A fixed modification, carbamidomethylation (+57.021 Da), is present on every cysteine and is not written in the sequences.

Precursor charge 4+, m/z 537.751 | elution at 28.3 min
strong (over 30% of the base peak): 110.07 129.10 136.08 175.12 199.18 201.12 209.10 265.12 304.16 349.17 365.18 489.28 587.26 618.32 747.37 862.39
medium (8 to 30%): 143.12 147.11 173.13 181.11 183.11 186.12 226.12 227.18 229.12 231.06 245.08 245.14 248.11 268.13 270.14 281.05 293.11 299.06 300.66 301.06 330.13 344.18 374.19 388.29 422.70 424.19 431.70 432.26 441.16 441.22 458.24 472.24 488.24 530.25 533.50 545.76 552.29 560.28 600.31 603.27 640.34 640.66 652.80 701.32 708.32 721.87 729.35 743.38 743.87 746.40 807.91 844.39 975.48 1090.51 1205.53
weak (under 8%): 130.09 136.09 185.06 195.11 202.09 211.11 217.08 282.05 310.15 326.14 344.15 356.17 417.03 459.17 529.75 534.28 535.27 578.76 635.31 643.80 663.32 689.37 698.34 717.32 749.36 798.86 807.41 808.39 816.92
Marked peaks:
imm(H) 110.07
imm(Y) 136.08
y1 175.12
a2 181.11
GK internal 186.12
EV-28 internal 201.12
b2 209.10
EV-18 internal 211.11
DE-28 internal 217.08
EV internal 229.12
DD internal 231.06
DE internal 245.08
y4(2+) 245.14
YE-28 internal 265.12
b5-17(2+) 268.13
YE internal 293.11
y5-18(2+) 300.66
y2 304.16
b3 310.15
EVD-18 internal 326.14
VDD internal 330.13
EVD internal 344.15
b6-18(2+) 349.17
y6-18(2+) 365.18
y6(2+) 374.19
b7(2+) 422.70
b4 424.19
y7(2+) 431.70
y3 432.26
EVDD internal 459.17
b8(2+) 472.24
y8(2+) 488.24
y4 489.28
b9(2+) 529.75
precursor-17(4+) 533.50
b5-18 534.28
b5-17 535.27
y9(2+) 545.76
b5 552.29
b10-17(2+) 578.76
b10(2+) 587.26
y5-18 600.31
y10(2+) 603.27
y5 618.32
b11(2+) 643.80
y11(2+) 652.80
b12(2+) 701.32
y12-18(2+) 708.32
y12(2+) 717.32
y6-18 729.35
y6 747.37
y13(2+) 798.86
b7 844.39
y7 862.39
y8 975.48
y9 1090.51
y10 1205.53
Proposed sequence: HATNKYEVDDIDEEGKER
Conf.: 99%
PTMs: none; Molecular formula: C89H138N26O36; Calculated monoisotopic mass: 2146.9767 Da; Bond coverage: 16 of 17; From protein: SAGA-associated factor 29 (SGF29, Q96ES7); Residues: 185-202

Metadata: Source species: Homo sapiens. Spectra were acquired by HCD fragmentation.